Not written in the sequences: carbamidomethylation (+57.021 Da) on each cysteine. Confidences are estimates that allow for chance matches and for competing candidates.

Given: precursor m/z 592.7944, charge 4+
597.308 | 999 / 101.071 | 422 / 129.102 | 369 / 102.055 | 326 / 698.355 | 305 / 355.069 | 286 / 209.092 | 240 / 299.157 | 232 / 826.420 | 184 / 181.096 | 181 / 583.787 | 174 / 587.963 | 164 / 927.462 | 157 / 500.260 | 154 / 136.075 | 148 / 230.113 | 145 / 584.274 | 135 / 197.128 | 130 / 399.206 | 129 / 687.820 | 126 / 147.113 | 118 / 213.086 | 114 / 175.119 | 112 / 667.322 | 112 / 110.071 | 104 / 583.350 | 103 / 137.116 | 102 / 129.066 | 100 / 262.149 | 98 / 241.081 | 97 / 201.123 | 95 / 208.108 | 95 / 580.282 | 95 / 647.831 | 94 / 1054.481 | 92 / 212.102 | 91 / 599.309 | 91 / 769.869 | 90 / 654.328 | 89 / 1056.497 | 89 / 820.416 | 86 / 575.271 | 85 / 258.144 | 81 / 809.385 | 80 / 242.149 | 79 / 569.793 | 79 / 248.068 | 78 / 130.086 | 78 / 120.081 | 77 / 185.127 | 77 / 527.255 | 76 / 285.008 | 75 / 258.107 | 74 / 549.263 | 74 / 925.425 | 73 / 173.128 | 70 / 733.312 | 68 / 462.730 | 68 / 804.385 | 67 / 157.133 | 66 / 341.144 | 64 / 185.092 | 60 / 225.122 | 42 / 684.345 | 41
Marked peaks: 175.12 (y1 +R); 262.15 (y2 +S); 399.21 (y3 +H); 500.26 (y4 +T); 597.31 (y5 +P); 299.16 (y5(2+)); 698.36 (y6 +T); 826.42 (y7 +Q); 927.46 (y8 +T); 1056.50 (y9 +E); 580.28 (y5-NH3); 809.39 (y7-NH3); 584.27 (y10-NH3(2+)); 769.87 (y13-NH3(2+)); 208.11 (b2-H2O); 209.09 (b2-NH3); 667.32 (b6-H2O); 462.73 (b8-H2O(2+)); 1054.48 (b9-NH3); 527.26 (b9-H2O(2+)); 583.79 (b10-H2O(2+)); 647.83 (b11-H2O(2+)); 101.07 (a1); 173.13 (int IS-CO); 201.12 (int IS); 212.10 (int TQ-H2O); 230.11 (int TQ); 242.15 (int IQ); 248.07 (int SC); 258.11 (int QE); 258.14 (int KE); 102.06 (immonium E); 110.07 (immonium H)
Possible sequences:
1) QPISCVKEEIQETQTPTHSR (prob. 0.90)
Mods: only the fixed ones
Theoretical neutral mass: 2367.1489 Da
Protein: MKI67 FHA domain-interacting nucleolar phosphoprotein (NIFK, Q9BYG3)
Protein positions: 265-284
Taxon: Homo sapiens
Neutral mass: 2367.148 Da
Order not shown by the fragments: Q1-Q11

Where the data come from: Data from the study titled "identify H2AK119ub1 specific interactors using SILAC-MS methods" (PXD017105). Sample from Homo sapiens. The sample: strain: HEK293T; material: nuclear extract pull-down; extract: mononucleosome pull-down, in-gel digest; bait: H2AK119ub1 mononucleosome and unmodified H2A mononucleosome mixed. Proteins were proteolysed with trypsin. The fragmentation method was HCD, and the measurements were made on Q Exactive.